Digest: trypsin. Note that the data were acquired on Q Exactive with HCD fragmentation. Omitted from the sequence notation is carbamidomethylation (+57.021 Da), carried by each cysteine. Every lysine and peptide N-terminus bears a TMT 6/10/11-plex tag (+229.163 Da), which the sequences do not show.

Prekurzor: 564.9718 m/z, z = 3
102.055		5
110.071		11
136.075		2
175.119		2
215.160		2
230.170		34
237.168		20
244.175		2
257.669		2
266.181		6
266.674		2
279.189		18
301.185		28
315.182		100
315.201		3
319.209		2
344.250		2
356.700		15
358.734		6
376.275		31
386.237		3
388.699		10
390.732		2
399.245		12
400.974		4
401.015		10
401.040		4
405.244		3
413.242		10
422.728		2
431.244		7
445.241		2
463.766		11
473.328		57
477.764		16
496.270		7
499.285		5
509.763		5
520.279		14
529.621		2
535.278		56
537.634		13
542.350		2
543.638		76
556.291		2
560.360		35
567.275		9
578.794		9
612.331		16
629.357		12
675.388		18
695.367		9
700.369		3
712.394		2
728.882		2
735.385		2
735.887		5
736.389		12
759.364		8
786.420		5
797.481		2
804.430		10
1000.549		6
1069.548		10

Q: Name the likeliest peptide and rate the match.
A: RAGDM[+15.9949]LEDSPK, confident

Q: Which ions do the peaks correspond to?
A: y_1 (376.275), y_2 (473.328), y_2 2+ (237.168), y_3 (560.360), y_4 (675.388), y_5 (804.430), b_3 2+ (257.669), b_4 (629.357), b_4 2+ (315.182), b_5 2+ (388.699), b_6 2+ (445.241), b_7 2+ (509.763), b_8 2+ (567.275), y_3-H2O (542.350), y_5-H2O (786.420), y_7-CH4SO (1000.549), b_4-NH3 (612.331), b_5-CH4SO (712.394), b_5-NH3 (759.364), b_8-CH4SO (1069.548), parent-CH4SO 3+ (543.638), immonium E (102.055), tag ion (230.170)

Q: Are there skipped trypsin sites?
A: Uncut after R1; total 1.

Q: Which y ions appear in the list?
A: y1, y2, y3, y4 and y5.

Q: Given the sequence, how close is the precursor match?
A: Against the calculated m/z of 564.9712, the error is +1.0 ppm.